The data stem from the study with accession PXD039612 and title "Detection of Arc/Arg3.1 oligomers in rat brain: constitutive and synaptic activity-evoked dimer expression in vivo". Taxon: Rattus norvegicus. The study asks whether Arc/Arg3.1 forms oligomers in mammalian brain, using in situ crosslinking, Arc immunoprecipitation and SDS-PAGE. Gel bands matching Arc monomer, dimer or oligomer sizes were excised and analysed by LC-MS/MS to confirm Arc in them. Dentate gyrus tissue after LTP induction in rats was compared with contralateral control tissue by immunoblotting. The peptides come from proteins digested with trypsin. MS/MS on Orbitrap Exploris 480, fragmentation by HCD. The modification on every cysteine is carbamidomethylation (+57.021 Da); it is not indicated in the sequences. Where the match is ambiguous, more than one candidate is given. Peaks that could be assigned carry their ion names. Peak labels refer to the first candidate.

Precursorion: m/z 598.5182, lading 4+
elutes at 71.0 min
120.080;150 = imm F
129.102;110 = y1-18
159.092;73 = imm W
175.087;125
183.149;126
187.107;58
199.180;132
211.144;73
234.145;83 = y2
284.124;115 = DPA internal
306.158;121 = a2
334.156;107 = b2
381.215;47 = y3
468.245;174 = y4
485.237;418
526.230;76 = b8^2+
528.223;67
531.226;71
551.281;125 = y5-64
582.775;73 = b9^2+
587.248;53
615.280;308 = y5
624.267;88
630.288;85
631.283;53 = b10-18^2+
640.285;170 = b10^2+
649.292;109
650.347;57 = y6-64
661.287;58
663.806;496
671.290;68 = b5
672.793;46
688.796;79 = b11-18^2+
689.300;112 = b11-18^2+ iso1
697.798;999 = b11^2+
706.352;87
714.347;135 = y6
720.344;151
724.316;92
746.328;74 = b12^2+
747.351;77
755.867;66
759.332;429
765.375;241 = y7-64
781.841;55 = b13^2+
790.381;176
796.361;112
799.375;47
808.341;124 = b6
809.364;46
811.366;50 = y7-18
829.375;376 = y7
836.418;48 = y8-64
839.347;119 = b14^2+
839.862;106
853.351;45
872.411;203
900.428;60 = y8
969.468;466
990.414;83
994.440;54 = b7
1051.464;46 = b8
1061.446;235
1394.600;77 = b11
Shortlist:
1) FWAHEHWGLDDPADVM[Oxidation]SFSK (0.99)
Modifications: oxidation on M16 | Chemical formula: C110H147N27O32S | Theoretical neutral mass: 2390.0426 Da | Protein's organism: Rattus norvegicus | Precursor neutral mass: 2390.044 Da | Order taken from the database: F1-W2, A3-E5, S19-K20